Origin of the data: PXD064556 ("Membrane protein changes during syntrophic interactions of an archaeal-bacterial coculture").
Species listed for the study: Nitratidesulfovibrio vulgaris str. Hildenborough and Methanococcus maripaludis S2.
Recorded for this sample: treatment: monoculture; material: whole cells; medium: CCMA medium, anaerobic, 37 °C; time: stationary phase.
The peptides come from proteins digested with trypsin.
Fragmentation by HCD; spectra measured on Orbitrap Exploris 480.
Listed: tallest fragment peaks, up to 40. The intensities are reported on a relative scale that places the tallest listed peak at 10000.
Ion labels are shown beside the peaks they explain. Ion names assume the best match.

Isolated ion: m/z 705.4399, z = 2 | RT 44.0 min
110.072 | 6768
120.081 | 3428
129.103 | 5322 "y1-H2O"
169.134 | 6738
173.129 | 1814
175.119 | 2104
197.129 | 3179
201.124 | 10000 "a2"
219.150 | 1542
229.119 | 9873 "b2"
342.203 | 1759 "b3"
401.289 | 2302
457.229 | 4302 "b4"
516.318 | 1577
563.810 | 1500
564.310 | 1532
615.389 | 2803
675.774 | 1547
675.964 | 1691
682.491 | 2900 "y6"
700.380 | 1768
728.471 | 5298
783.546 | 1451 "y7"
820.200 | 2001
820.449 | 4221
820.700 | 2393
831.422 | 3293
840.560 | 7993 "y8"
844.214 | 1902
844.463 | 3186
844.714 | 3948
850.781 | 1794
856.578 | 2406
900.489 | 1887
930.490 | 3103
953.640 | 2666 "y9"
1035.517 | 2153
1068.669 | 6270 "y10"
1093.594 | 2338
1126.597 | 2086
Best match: DLIDIGTPIILVK (almost certain, 99%)
Elemental formula: C66H116N14O19; Precursor error: +7.9 ppm; Explained intensity: 39%; Bonds covered: 6 of 12; Protein: PIN domain-containing protein (MMP1342, Q6LXK8); Order taken from the database: D1-L2, P8-K13